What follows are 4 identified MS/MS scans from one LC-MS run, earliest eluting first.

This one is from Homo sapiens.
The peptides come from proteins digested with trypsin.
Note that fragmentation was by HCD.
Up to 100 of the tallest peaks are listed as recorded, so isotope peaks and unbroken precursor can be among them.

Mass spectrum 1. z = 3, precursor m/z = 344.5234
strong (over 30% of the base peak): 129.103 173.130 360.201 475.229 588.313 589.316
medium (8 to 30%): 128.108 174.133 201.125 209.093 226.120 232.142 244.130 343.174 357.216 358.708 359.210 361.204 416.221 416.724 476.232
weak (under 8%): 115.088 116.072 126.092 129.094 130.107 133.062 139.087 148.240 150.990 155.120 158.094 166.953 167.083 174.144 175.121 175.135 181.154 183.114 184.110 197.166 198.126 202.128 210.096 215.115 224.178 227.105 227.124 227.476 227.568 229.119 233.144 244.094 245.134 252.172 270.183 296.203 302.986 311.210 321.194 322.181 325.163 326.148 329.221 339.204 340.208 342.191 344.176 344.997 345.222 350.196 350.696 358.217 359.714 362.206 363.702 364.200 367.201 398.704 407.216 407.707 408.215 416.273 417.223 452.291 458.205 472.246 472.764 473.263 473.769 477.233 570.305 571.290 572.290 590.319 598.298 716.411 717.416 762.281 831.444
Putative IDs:
1) SLDKLDQGR	99%
PTMs: none
Formula: C42H74N14O16
Taxon: Homo sapiens
Marked peaks:
y1-NH3: 158.094
a2: 173.130
a2 M+1: 174.133
y1: 175.121
a2 M+2: 175.135
b2-H2O: 183.114
b2: 201.125
b2 M+1: 202.128
y2-NH3: 215.115
internal LD: 229.119
y2: 232.142
y2 M+1: 233.144
internal DQ: 244.094
internal DK: 244.130
internal DK M+1: 245.134
y3-H2O: 342.191
y6-NH3^2: 350.196
y6-NH3^2 M+1: 350.696
internal LDK: 357.216
internal LDK M+1: 358.217
y6^2: 358.708
y6^2 M+1: 359.210
y6^2 M+2: 359.714
y3: 360.201
y3 M+1: 361.204
y3 M+2: 362.206
y7-H2O^2: 407.216
y7-NH3^2: 407.707
y7^2: 416.221
y7^2 M+1: 416.724
y7^2 M+2: 417.223
y4-NH3: 458.205
internal DKLD: 472.246
y8^2: 472.764
y4: 475.229
y4 M+1: 476.232
y4 M+2: 477.233
y5-H2O: 570.305
y5-NH3: 571.290
y5-NH3 M+1: 572.290
y5: 588.313
y5 M+1: 589.316
y5 M+2: 590.319
y6: 716.411
y6 M+1: 717.416
y7: 831.444

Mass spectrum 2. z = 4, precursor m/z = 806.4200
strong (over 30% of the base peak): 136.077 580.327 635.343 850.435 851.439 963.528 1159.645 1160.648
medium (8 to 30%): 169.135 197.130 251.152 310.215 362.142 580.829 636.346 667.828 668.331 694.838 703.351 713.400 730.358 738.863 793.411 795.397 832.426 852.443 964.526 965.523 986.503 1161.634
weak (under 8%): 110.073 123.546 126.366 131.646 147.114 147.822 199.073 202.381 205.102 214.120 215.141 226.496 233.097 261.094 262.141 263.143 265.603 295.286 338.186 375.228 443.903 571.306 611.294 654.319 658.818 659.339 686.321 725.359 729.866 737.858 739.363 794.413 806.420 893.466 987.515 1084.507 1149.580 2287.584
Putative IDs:
1) LHSIYVSEGYNAAAILTMEPVLGGTPYLDK	99%
PTMs: none
Formula: C147H228N34O45S
Taxon: Homo sapiens
Marked peaks:
immonium H: 110.073
immonium Y: 136.077
y1: 147.114
internal PV-CO: 169.135
internal PV: 197.130
internal TM-CO: 205.102
internal AAA: 214.120
internal LT: 215.141
internal TM: 233.097
b2: 251.152
internal ME: 261.094
y2: 262.141
internal YV: 263.143
internal PVL: 310.215
b3: 338.186
internal TME: 362.142
y3: 375.228
y11^2: 580.327
y11^2 M+1: 580.829
y5: 635.343
y5 M+1: 636.346
b12-H2O^2: 658.818
b12^2: 667.828
b12^2 M+1: 668.331
b13-NH3^2: 694.838
b13^2: 703.351
b6: 713.400
b14-H2O^2: 729.866
b14-NH3^2: 730.358
b14^2: 738.863
b14^2 M+1: 739.363
y7: 793.411
y7 M+1: 794.413
b15^2: 795.397
precursor^4: 806.420
y8-H2O: 832.426
y8: 850.435
y8 M+1: 851.439
y8 M+2: 852.443
b17-H2O^2: 893.466
y9: 963.528
y9 M+1: 964.526
y9 M+2: 965.523
b9: 986.503
b10: 1149.580
y11: 1159.645
y11 M+1: 1160.648

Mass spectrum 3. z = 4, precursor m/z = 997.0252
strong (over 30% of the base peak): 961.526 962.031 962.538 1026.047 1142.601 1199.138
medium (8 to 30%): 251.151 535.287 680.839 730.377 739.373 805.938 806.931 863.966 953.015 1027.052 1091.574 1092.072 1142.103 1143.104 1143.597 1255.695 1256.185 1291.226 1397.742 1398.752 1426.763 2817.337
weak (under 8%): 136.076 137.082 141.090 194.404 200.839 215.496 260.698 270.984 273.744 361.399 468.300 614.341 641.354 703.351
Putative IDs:
1) LHSIYVSEGYNAAAILTMEPVLGGTPYLDKFVVSSSR	90%
PTMs: none
Formula: C181H282N44O55S
Taxon: Homo sapiens
Marked peaks:
immonium Y: 136.076
b2: 251.151
y5: 535.287
b5: 614.341
y18^3: 641.354
b13^2: 703.351
y15^2: 806.931
y18-NH3^2: 953.015
y18^2: 961.526
y18^2 M+1: 962.031
y18^2 M+2: 962.538
y19^2: 1026.047
y20^2: 1091.574
y20^2 M+1: 1092.072
y21^2: 1142.103
y21^2 M+1: 1142.601
y21^2 M+2: 1143.104
y21^2 M+3: 1143.597
y12: 1397.742
y12 M+1: 1398.752

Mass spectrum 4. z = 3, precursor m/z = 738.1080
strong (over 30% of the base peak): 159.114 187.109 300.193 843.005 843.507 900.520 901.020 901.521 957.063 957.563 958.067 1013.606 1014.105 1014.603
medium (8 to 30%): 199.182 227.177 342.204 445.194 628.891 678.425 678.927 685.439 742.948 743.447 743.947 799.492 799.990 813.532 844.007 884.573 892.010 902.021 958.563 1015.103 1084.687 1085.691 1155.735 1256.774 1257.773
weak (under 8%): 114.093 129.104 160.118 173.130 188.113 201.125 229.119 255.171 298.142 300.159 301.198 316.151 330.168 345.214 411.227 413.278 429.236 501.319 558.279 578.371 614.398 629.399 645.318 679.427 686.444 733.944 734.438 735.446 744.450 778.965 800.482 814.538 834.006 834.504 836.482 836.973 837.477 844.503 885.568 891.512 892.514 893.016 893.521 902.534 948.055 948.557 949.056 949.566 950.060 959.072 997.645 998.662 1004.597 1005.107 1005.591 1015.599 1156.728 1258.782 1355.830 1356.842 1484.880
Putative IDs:
1) SVLLDSLEVTASLAKALRPTK	99%
PTMs: none
Formula: C98H174N26O31
Taxon: Homo sapiens
Marked peaks:
y1-H2O: 129.104
a2: 159.114
a2 M+1: 160.118
internal SL-CO: 173.130
b2: 187.109
b2 M+1: 188.113
internal LL-CO: 199.182
internal SL: 201.125
internal LL: 227.177
internal LD: 229.119
internal LDS-H2O: 298.142
b3: 300.193
b3 M+1: 301.198
internal LDS: 316.151
internal SLE: 330.168
internal LLD: 342.204
y3: 345.214
b4: 413.278
internal LLDS: 429.236
internal DSLE: 445.194
y4: 501.319
y11^2: 578.371
y5: 614.398
y12^2: 628.891
y13^2: 678.425
y13^2 M+1: 678.927
y13^2 M+2: 679.427
y6: 685.439
y6 M+1: 686.444
y14-H2O^2: 733.944
y14^2: 742.948
y14^2 M+1: 743.447
y14^2 M+2: 743.947
y14^2 M+3: 744.450
y15^2: 799.492
y15^2 M+1: 799.990
y7: 813.532
y7 M+1: 814.538
y16-H2O^2: 834.006
y16-H2O^2 M+1: 834.504
y16^2: 843.005
y16^2 M+1: 843.507
y16^2 M+2: 844.007
y16^2 M+3: 844.503
y8: 884.573
y17-H2O^2: 891.512
y17-NH3^2: 892.010
y17-NH3^2 M+1: 892.514
y17-NH3^2 M+2: 893.016
y17-NH3^2 M+3: 893.521
y17^2: 900.520
y17^2 M+1: 901.020
y17^2 M+2: 901.521
y17^2 M+3: 902.021
y18-H2O^2: 948.055
y18-H2O^2 M+1: 948.557
y18-H2O^2 M+2: 949.056
y18-H2O^2 M+3: 949.566
y18^2: 957.063
y18^2 M+1: 957.563
y18^2 M+2: 958.067
y18^2 M+3: 958.563
y19-H2O^2: 1004.597
y19-H2O^2 M+1: 1005.107
y19^2: 1013.606
y19^2 M+1: 1014.105
y19^2 M+2: 1014.603
y19^2 M+3: 1015.103
y10: 1084.687
y10 M+1: 1085.691
y11: 1155.735
y12: 1256.774
y12 M+1: 1257.773
y12 M+2: 1258.782
y14: 1484.880